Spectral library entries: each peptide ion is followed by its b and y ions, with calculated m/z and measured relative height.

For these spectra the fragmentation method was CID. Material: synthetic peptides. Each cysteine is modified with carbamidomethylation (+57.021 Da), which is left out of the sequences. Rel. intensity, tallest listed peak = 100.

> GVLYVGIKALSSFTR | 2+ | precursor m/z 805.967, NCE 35
270.181 6 b3
276.167 1 y2
391.214 2 y7++
423.235 2 y3
433.245 9 b4
451.279 1 b9++
455.261 2 y8++
510.267 8 y4
532.313 5 b5
540.314 6 y10++
551.337 1 b11++
589.848 17 y11++
594.853 1 b12++
597.299 22 y5
668.387 1 b13++
671.380 20 y12++
702.419 8 b7
710.383 25 y6
718.911 1 b14++
727.922 29 y13++
777.456 3 y14++
781.420 61 y7
830.513 1 b8
901.551 11 b9
909.515 62 y8
1014.635 9 b10
1022.599 18 y9
1079.621 100 y10
1101.667 3 b11
1178.689 33 y11
1188.699 1 b12
1335.767 1 b13
1341.753 9 y12
1436.815 1 b14
1454.837 1 y13
1553.905 1 y14

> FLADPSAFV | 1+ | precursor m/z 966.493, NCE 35
332.197 1 b3
336.192 1 y3
423.224 1 y4
447.224 3 b4
520.277 47 y5
544.277 1 b5
631.309 6 b6
635.304 12 y6
702.346 59 b7
706.341 4 y7
819.425 1 y8
849.414 100 b8

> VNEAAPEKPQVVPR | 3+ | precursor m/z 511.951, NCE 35
175.119 1 y1
186.124 1 y3++
214.119 6 b2
272.172 1 y2
343.161 6 b3
348.214 2 y6++
371.240 1 y3
412.261 1 y7++
414.198 7 b4
470.309 1 y4
476.782 1 y8++
485.235 16 b5
525.309 100 y9++
532.772 1 b10++
560.827 27 y10++
582.288 1 b6
582.306 1 b11++
596.346 21 y11++
598.367 1 y5
631.841 1 b12++
660.867 22 y12++
680.367 1 b13++
695.420 1 y6
711.331 1 b7
717.889 4 y13++
823.515 1 y7
839.426 1 b8
936.479 1 b9
1049.610 1 y9

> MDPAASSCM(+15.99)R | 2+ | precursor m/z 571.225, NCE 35
175.119 1 y1
247.075 2 b2
322.154 1 y2
328.628 1 y5++
344.127 1 b3
364.147 1 y6++
399.665 1 y7++
415.165 2 b4
448.192 100 y8++
482.185 2 y3
486.202 10 b5
505.705 6 y9++
656.249 12 y5
660.266 1 b7
727.286 7 y6
798.323 2 y7
820.296 1 b8
895.376 6 y8
967.332 1 b9
1010.403 1 y9

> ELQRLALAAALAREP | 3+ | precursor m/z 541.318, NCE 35
201.111 1 y3++
243.134 1 b2
245.113 3 y2
293.171 1 y5++
320.692 1 b5++
328.690 1 y6++
356.211 1 b6++
364.208 2 y7++
371.193 1 b3
399.727 1 y8++
401.214 22 y3
412.753 2 b7++
448.272 7 b8++
456.269 1 y9++
472.251 46 y4
483.790 23 b9++
491.788 1 y10++
519.309 46 b10++
527.294 1 b4
548.330 1 y11++
575.851 33 b11++
585.336 23 y5
611.369 37 b12++
626.380 1 y12++
640.378 1 b5
656.373 12 y6
689.420 47 b13++
690.410 8 y13++
711.415 2 b6
727.410 4 y7
746.952 1 y14++
753.941 100 b14++
798.447 1 y8
824.499 1 b7
895.536 2 b8
911.531 1 y9
966.573 1 b9
1037.610 3 b10
1095.652 1 y11

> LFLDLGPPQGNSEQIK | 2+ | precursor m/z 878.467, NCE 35
260.197 1 y2
261.160 2 b2
374.244 2 b3
388.255 2 y3
452.230 1 y8++
489.271 13 b4
500.757 3 y9++
517.298 3 y4
549.283 12 y10++
577.794 5 y11++
602.355 11 b5
604.330 7 y5
634.336 8 y12++
659.376 34 b6
691.849 8 y13++
718.373 3 y6
748.391 18 y14++
756.429 4 b7
775.394 14 y7
821.925 8 y15++
853.482 9 b8
903.453 2 y8
981.540 7 b9
1000.506 9 y9
1038.562 5 b10
1097.559 100 y10
1152.605 8 b11
1154.580 82 y11
1239.637 2 b12
1267.664 13 y12
1368.679 3 b13
1382.691 9 y13
1495.775 5 y14
1496.738 4 b14
1609.822 9 b15